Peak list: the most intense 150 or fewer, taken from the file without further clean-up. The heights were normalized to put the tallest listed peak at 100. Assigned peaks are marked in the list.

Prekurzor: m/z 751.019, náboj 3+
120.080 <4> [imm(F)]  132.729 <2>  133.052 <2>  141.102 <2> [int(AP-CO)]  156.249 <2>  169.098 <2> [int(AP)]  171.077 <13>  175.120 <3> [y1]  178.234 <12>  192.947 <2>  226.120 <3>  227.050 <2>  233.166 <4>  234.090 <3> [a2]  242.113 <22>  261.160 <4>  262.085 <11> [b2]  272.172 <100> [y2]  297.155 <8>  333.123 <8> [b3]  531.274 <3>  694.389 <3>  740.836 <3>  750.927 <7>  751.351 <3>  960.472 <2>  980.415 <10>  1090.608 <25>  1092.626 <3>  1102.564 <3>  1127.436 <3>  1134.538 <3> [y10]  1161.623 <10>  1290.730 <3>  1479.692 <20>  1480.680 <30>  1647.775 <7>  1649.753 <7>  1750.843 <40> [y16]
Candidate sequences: {"TC(cam)APAPPSPTHGTVLDDFDPR": "90%"}
Mods: carbamidomethylation on C2; Molecular formula: C97H147N27O33S; Theoretical neutral mass: 2250.0375 Da; Matched intensity: 45%; Bond coverage: 6 of 20; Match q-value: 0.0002; Protein's organism: Trichoplusia ni; Measured neutral mass: 2250.035 Da; Order taken from the database: T1-C2, P4-A5, P6-H11, G12-D19

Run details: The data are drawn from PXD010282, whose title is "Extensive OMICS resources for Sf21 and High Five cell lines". The study covers Spodoptera frugiperda and Trichoplusia ni. Sample details: strain: High Five; material: cells; extract: tryptic peptides, high pH reversed-phase prefractionated; method: MaxQuant Andromeda peak list, HCD FTMS. The protein sample was treated with trypsin for digestion. Processing: isotope clusters collapsed and converted to charge 1; other peaks left as measured.